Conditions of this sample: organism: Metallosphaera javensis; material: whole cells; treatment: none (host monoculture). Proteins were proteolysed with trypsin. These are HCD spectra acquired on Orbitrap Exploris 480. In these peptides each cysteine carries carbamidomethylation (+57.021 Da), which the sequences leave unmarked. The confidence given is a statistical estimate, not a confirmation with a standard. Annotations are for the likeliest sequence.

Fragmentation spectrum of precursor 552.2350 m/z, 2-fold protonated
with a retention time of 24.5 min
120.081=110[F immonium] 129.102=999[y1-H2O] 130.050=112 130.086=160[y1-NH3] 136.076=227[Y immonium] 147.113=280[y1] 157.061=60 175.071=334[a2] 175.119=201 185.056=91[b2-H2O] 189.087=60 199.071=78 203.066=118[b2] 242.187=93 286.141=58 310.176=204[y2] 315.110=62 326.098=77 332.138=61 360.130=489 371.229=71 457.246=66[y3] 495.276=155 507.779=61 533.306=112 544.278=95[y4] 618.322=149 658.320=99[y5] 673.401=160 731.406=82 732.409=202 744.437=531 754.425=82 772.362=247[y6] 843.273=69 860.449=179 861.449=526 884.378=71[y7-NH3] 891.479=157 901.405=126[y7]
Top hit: DSENNSFYK
Reliability: 99%
Other contenders: none
Precursor error: -1.2 ppm
Intensity explained: 45%
Order not shown by the fragments: D1-S2